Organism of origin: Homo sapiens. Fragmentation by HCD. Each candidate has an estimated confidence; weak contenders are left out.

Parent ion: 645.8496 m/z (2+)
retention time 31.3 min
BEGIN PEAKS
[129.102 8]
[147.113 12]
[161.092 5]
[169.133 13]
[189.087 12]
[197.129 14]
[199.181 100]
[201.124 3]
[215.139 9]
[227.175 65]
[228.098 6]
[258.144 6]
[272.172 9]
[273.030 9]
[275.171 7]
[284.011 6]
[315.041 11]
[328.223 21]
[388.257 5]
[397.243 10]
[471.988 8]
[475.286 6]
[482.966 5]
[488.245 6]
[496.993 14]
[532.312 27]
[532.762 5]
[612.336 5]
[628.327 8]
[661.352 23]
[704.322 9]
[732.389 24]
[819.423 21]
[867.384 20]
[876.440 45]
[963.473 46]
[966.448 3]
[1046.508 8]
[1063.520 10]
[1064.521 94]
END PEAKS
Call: LLTSGSAEGSLQK
Estimated probability: 0.99
PTMs: none; Monoisotopic mass: 1289.6827 Da; Precursor mass error: +1.5 ppm; Species: Homo sapiens; Measured neutral mass: 1289.685 Da; Residues the ladder does not order: none
Matched peaks: a2 at 199.181; y11 at 1064.521; b2 at 227.175; y10 at 963.473; y9 at 876.440; y5 at 532.312; y7 at 732.389; y6 at 661.352; y8 at 819.423; b3 at 328.223; int(LT-H2O) at 197.129; y1 at 147.113; int(TS) at 189.087; b4-H2O at 397.243; int(LT) at 215.139; y1-H2O at 129.102; y11-H2O at 1046.508; y2 at 275.171; y4 at 475.286; y2-NH3 at 258.144; y3 at 388.257; y11++ at 532.762; int(TS-CO) at 161.092; b7-H2O at 612.336; int(SL) at 201.124